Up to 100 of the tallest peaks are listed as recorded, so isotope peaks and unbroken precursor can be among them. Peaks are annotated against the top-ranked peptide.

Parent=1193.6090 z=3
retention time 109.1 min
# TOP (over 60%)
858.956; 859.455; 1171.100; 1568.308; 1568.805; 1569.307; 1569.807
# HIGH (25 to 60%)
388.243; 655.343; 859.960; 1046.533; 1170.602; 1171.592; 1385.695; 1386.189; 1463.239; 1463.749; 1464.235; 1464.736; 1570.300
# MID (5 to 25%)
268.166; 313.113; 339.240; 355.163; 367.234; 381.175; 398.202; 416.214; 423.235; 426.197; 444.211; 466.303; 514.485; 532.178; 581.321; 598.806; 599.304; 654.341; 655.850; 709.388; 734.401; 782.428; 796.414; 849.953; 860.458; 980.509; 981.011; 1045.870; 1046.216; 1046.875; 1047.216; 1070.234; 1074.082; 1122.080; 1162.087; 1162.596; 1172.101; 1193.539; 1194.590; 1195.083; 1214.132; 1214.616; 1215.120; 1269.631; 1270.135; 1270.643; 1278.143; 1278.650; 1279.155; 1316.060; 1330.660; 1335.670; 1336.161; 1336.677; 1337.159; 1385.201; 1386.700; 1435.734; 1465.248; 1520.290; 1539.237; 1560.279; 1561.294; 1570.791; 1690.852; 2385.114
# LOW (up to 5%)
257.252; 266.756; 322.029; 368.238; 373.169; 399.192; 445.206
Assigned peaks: y3 388.243, y7^2 423.235, y10^2 598.806, y11^2 655.343, y16^2 858.956, y19^2 980.509, y22^2 1122.080, y23^2 1170.602, y24^2 1214.132, y25^2 1278.143, y26^2 1335.670, y27^2 1385.201, y29^2 1463.239, y31^2 1568.308, b4 373.169, b5 444.211, b7 654.341, y16-H2O^2 849.953, y23-NH3^2 1162.087, y25-NH3^2 1269.631, b4-H2O 355.163, b5-H2O 426.197, a5 416.214, PIG internal 268.166, PIGV internal 367.234, PPGE internal 381.175, PIGVV internal 466.303, PIGV internal M+1 368.238, y10^2 M+1 599.304, y11^2 M+1 655.850, y16^2 M+1 859.455, y16^2 M+2 859.960, y16^2 M+3 860.458, y19^2 M+1 981.011, y23-NH3^2 M+1 1162.596, y23^2 M+1 1171.100, y23^2 M+2 1171.592, y23^2 M+3 1172.101, y25-NH3^2 M+1 1270.135, y25-NH3^2 M+2 1270.643, y25^2 M+1 1278.650, y25^2 M+2 1279.155, y26^2 M+1 1336.161, y27^2 M+1 1385.695, y27^2 M+2 1386.189, y27^2 M+3 1386.700, y29^2 M+1 1463.749, y31^2 M+1 1568.805, y31^2 M+2 1569.307, y31^2 M+3 1569.807
Top hit: SLDGAPIGVVDQSPPGEGSVPGPGVISYTTIQDGRR (very likely)
Calculated monoisotopic mass: 3577.8013 Da; Precursor mass error: +1.1 ppm; Intensity explained: 70%; Source protein: Band 4.1-like protein 2 (Epb41l2, O70318); Residues: 543-578; Organism: Mus musculus; Measured neutral mass: 3577.805 Da

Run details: Sample origin: Mus musculus. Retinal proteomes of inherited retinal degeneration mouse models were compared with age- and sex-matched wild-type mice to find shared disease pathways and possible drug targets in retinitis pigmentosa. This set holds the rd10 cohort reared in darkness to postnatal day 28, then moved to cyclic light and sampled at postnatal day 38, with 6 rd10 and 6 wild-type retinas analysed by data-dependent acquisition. Conditions of this sample: material: retina; genotype: Pde6b rd10 homozygous; health: retinitis pigmentosa model; time: postnatal day 38; setting: dark rearing to postnatal day 28, then cyclic light rearing for 9 days; sex: male. Protease for the digest: trypsin. Fragment spectra were generated by HCD and measured on Q Exactive.